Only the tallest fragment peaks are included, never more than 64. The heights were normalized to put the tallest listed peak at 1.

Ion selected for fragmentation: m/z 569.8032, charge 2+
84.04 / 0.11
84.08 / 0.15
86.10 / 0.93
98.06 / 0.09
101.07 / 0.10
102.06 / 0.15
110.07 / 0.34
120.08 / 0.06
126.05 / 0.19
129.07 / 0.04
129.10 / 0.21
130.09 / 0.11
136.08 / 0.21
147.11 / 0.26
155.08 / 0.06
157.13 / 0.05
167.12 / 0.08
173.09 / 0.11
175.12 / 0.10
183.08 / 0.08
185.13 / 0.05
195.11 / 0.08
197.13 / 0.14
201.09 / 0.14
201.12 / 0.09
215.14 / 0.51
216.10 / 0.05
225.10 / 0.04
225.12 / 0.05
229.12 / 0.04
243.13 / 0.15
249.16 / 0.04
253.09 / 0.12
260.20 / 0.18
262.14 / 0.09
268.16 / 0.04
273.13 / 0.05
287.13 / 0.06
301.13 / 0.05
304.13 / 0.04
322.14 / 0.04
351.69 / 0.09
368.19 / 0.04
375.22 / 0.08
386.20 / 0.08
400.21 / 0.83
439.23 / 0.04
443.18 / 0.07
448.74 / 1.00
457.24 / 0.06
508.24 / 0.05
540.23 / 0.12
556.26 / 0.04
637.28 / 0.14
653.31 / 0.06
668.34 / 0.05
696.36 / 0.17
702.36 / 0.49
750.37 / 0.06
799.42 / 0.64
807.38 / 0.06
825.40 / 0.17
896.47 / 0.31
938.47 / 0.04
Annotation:
imm(E-H2O) 84.04
imm(K-NH3) 84.08
imm(L/I) 86.10
a1 102.06
y1-H2O 129.10
y1-NH3 130.09
y1 147.11
PP-CO internal 167.12
PP internal 195.11
a2 215.14
b2-H2O 225.12
b2 243.13
y2 260.20
y6(2+) 351.69
y7(2+) 400.21
PSEE internal 443.18
y8(2+) 448.74
PPPSE internal 508.24
PPSEE internal 540.23
PSEEI internal 556.26
PPPSEE internal 637.28
PPSEEI internal 653.31
y6 702.36
b7 750.37
y7 799.42
y8 896.47
Proposed peptide: ELPPPSEEIK
Confidence in the match: 99%
PTMs: none
Precursor error: +0.1 ppm
Intensity explained: 67%
Precursor neutral mass: 1137.592 Da

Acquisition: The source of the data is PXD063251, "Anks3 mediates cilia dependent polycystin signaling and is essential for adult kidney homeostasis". Species: Mus musculus. Sample conditions: strain: Pkd1 flox/flox; Pax8rtTA; TetOCre; material: primary kidney cell culture; extract: anti-Anks3 immunoprecipitate, 75 kDa gel band. The proteins had been digested by trypsin. Note that the instrument was Q Exactive Plus.